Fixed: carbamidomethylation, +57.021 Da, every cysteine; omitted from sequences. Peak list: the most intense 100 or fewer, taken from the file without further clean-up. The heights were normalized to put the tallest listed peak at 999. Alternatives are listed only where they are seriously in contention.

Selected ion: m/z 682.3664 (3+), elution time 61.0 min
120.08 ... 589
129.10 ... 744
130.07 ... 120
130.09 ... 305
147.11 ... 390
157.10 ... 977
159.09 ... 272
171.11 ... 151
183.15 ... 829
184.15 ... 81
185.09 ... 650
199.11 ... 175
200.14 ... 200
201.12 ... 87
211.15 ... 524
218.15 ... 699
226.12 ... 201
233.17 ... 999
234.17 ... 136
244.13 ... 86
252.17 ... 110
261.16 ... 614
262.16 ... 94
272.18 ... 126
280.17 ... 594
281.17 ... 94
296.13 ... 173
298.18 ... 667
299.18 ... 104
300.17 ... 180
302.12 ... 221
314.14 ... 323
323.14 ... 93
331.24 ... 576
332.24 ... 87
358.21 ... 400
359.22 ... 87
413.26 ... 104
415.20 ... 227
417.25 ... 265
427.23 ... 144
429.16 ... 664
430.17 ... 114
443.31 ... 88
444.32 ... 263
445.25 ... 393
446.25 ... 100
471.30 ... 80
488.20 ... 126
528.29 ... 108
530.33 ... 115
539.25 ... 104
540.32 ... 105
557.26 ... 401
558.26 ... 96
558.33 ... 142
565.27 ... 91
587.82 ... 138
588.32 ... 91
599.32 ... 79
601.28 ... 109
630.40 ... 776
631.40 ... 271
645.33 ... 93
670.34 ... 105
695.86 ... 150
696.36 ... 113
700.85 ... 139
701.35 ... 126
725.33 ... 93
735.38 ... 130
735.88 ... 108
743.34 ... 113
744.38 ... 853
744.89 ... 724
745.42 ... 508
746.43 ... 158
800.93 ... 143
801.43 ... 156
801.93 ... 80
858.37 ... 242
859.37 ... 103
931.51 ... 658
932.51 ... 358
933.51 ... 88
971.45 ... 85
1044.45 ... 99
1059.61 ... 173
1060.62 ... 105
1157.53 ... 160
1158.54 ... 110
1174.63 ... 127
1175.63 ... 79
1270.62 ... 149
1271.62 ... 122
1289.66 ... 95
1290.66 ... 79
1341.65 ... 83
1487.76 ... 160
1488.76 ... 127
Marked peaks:
- 147.11: y1
- 218.15: y2
- 331.24: y3
- 444.32: y4
- 630.40: y5
- 931.51: y7
- 1059.61: y8
- 1174.63: y9
- 587.82: y9^2+
- 1289.66: y10
- 645.33: y10^2+
- 695.86: y11^2+
- 1487.76: y12
- 744.38: y12^2+
- 800.93: y13^2+
- 185.09: b2
- 298.18: b3
- 445.25: b4
- 558.33: b5
- 129.10: y1-H2O
- 130.09: y1-NH3
- 200.14: y2-H2O
- 201.12: y2-NH3
- 735.38: y12-H2O^2+
- 280.17: b3-H2O
- 427.23: b4-H2O
- 540.32: b5-H2O
- 157.10: a2
- 417.25: a4
- 171.11: internal-PT-CO
- 183.15: internal-PI-CO
- 199.11: internal-PT
- 211.15: internal-PI
- 233.17: internal-IF-CO
- 244.13: internal-DK
- 261.16: internal-IF
- 272.18: internal-WL-CO
- 296.13: internal-PTD-H2O
- 300.17: internal-WL
- 302.12: internal-WD
- 314.14: internal-PTD
- 358.21: internal-PIF
- 413.26: internal-WLL
- 415.20: internal-DWL
- 429.16: internal-PTDD
- 471.30: internal-PIFL
- 488.20: internal-WDW
- 528.29: internal-DWLL
- 557.26: internal-PTDDK
- 601.28: internal-WDWL
- 743.34: internal-PTDDKW
- 120.08: imm F
- 159.09: imm W
- 184.15: internal-PI-CO isotope
- 234.17: internal-IF-CO isotope
- 262.16: internal-IF isotope
- 281.17: b3-H2O isotope
- 299.18: b3 isotope
- 332.24: y3 isotope
- 359.22: internal-PIF isotope
- 430.17: internal-PTDD isotope
- 446.25: b4 isotope
- 558.26: internal-PTDDK isotope
- 588.32: y9^2+ isotope
- 631.40: y5 isotope
- 696.36: y11^2+ isotope
- 735.88: y12-H2O^2+ isotope
- 744.89: y12^2+ isotope
- 801.43: y13^2+ isotope
- 801.93: y13^2+ 2nd isotope
- 932.51: y7 isotope
- 933.51: y7 2nd isotope
- 1175.63: y9 isotope
- 1290.66: y10 isotope
- 1488.76: y12 isotope
Putative peptide: SPIFLPTDDKWDWLLAK
Estimated confidence: 0.99
Modified residues: none
Molecular formula: C99H145N21O26
Calculated mass: 2044.0670 Da
Precursor mass error: +5.1 ppm
Share of listed intensity explained: 86%
From protein: Polyunsaturated fatty acid lipoxygenase ALOX15B (ALOX15B, O15296)
Organism: Homo sapiens
Measured neutral mass: 2044.077 Da
Residues the ladder does not order: S1-P2, W11-D12

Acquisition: The specimen is from Homo sapiens. Fragmentation technique: HCD.